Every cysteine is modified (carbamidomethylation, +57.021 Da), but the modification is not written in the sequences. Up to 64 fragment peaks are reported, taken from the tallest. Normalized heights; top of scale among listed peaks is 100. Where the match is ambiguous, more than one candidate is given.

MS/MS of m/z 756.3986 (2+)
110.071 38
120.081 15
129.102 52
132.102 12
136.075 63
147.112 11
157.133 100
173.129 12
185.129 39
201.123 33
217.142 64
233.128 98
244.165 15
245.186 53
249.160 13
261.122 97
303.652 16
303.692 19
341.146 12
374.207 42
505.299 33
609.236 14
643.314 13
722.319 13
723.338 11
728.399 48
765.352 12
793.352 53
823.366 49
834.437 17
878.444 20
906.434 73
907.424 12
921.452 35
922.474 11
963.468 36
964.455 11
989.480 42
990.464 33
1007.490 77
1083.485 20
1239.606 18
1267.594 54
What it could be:
* AIDNNQHITPYLL	0.99
Mods: none
Molecular formula: C68H106N18O21
Monoisotopic mass: 1510.7780 Da
Precursor error: +3.1 ppm
Share of listed intensity explained: 63%
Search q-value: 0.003
Neutral mass: 1510.783 Da
Order not fixed by the main ion series: A1-I2, D3-H7, P10-Y11
Peak annotations: 110.071: imm H; 132.102: y1; 136.075: imm Y; 157.133: a2; 185.129: b2; 233.128: PY-CO internal; 245.186: y2; 261.122: PY internal; 374.207: PYL internal; 505.299: y4; 793.352: b7; 878.444: a8; 906.434: b8; 989.480: b9-H2O; 990.464: b9-NH3; 1007.490: b9; 1239.606: a11; 1267.594: b11

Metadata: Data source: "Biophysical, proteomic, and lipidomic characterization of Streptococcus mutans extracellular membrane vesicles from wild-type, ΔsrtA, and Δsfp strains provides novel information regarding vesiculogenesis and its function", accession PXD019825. Sample: Streptococcus mutans serotype C. The sample: material: cytoplasmic membrane; medium: Terleckyj defined medium; genotype: wild type. Proteins were subjected to digestion with trypsin. Data acquired on Q Exactive HF.